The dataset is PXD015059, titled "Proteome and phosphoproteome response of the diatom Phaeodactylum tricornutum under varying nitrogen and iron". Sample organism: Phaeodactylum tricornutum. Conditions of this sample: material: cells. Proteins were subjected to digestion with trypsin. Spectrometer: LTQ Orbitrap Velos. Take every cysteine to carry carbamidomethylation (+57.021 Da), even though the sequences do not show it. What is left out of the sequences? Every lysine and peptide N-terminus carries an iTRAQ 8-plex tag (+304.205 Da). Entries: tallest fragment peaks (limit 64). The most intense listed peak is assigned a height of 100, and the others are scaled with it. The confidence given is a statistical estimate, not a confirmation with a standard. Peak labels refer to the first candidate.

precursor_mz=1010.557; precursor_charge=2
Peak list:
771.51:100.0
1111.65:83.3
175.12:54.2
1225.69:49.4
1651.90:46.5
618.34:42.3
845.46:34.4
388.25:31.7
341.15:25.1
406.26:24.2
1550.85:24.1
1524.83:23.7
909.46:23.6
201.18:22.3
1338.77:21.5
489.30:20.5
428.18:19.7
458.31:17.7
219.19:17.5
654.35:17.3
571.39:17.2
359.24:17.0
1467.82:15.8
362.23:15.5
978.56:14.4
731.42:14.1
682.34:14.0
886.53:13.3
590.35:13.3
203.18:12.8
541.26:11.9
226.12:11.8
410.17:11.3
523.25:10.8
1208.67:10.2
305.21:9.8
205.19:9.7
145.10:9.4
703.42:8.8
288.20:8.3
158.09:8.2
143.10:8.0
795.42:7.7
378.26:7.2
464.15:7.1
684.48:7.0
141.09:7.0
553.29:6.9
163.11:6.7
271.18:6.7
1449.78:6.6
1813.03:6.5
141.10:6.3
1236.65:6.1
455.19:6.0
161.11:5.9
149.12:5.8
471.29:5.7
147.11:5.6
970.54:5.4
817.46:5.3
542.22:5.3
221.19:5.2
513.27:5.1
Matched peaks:
| m/z | ion |
|---|---|
| 175.12 | y1 +R |
| 288.20 | y2 +L |
| 359.24 | y3 +A |
| 458.31 | y4 +V |
| 571.39 | y5 +I |
| 684.48 | y6 +I |
| 771.51 | y7 +S |
| 886.53 | y8 +N[+0.9840] |
| 1111.65 | y10 +PQ |
| 1225.69 | y11 +N |
| 1338.77 | y12 +I |
| 1467.82 | y13 +E |
| 406.26 | b1 +T |
| 553.29 | b2 +M[+15.9949] |
| 682.34 | b3 +E |
| 795.42 | b4 +I |
| 909.46 | b5 +N |
| 158.09 | y1-NH3 |
| 271.18 | y2-NH3 |
| 1208.67 | y11-NH3 |
| 1550.85 | y14-CH4SO |
| 489.30 | b2-CH4SO |
| 618.34 | b3-CH4SO |
| 731.42 | b4-CH4SO |
| 845.46 | b5-CH4SO |
| 378.26 | a1 |
| 654.35 | a3 |
| 978.56 | p-CH4SO^2+ |
| 226.12 | int(PQ) |
| 341.15 | int(PQN[+0.9840]) |
| 428.18 | int(PQN[+0.9840]S) |
| 455.19 | int(NPQN[+0.9840]) |
| 541.26 | int(PQN[+0.9840]SI) |
Possible identities:
* TM[+15.9949]EINPQN[+0.9840]SIIVALR (98%)
Chemical formula: C80[13C]7H150N23[15N]O28S
Monoisotopic mass: 2019.0977 Da
Matched intensity: 69%
Cleavages seen: 13 of 14
Species: Phaeodactylum tricornutum
Neutral mass: 2019.099 Da